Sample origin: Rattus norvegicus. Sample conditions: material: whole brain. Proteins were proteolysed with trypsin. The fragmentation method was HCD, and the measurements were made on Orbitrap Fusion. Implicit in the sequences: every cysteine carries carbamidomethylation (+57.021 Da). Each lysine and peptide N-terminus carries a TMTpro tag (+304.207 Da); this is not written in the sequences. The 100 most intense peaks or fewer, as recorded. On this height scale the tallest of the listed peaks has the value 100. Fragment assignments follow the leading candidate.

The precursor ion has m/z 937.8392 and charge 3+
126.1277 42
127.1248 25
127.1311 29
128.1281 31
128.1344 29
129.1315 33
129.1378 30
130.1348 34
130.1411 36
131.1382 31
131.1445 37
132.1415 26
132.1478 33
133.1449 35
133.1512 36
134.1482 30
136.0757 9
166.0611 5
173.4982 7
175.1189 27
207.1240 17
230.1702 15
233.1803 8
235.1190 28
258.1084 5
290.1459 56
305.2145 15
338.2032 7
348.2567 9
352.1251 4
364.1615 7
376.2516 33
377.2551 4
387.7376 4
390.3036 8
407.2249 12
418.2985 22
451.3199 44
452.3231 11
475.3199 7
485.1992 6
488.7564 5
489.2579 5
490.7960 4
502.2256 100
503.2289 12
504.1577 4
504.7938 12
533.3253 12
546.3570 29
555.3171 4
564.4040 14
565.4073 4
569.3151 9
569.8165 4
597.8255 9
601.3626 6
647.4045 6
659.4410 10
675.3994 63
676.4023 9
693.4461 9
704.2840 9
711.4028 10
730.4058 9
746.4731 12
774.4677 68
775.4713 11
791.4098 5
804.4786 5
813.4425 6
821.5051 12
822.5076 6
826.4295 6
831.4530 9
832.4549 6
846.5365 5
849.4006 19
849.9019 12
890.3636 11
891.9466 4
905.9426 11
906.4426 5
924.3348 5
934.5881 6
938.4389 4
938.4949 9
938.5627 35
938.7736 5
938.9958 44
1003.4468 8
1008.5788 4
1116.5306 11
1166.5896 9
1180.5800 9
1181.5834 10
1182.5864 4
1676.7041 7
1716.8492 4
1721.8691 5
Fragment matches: 451.32 y1, 564.40 y2, 693.45 y3, 821.51 y4, 934.59 y5, 376.25 b1, 601.36 b3, 730.41 b4, 831.45 b5, 1180.58 b8, 804.48 y4-NH3, 813.44 b5-H2O, 348.26 a1, 136.08 Y immonium, 305.21 tag ion, 126.13 reporter, 127.12 reporter, 127.13 reporter, 128.13 reporter, 128.13 reporter, 129.13 reporter, 129.14 reporter, 130.13 reporter, 130.14 reporter, 131.14 reporter, 131.14 reporter, 132.14 reporter, 132.15 reporter, 133.14 reporter, 133.15 reporter, 134.15 reporter, 377.26 b1 13C, 452.32 y1 13C, 565.41 y2 13C, 822.51 y4 13C, 832.45 b5 13C, 1181.58 b8 13C, 1182.59 b8 13C2
Putative IDs:
- APQETYADIGGLDNQIQEIK (very strong)
Mods: only the fixed ones | Elemental formula: C111[13C]14H201N27[15N]4O41 | Theoretical neutral mass: 2810.4947 Da | Precursor error: +0.4 ppm | Bonds covered: 10 of 19 | Protein's organism: Rattus norvegicus | Measured neutral mass: 2810.496 Da | Stretches of unproven order: P2-Q3, Y6-D8, I9-Q15
Likely also present: LQEVPHEGPMCDLLWSDPDDR/3 at m/z 938.44, with 175.12 y1, 290.15 y2, 502.23 y4, 546.36 b2, 675.40 b3, 704.28 y6, 774.47 b4, 890.36 y7, 1003.45 y8, 1008.58 b6, 1116.53 y9, 1676.70 y14